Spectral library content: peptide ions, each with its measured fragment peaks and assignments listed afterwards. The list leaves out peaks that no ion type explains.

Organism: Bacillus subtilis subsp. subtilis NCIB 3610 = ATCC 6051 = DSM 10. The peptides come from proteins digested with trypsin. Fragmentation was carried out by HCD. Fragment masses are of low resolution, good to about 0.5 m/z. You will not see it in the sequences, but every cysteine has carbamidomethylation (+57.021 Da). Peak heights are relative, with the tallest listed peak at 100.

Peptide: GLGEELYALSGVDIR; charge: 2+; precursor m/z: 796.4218
270.06,14 = y2-H2O
288.17,100 = y2
357.25,21 = b4
403.16,21 = y3
486.21,21 = b5
559.22,30 = y5
646.16,51 = y6
759.19,44 = y7
830.45,63 = y8
928.46,17 = b9-H2O
993.44,73 = y9
994.50,19 = y9 iso1
1106.50,41 = y10
ID confidence: confident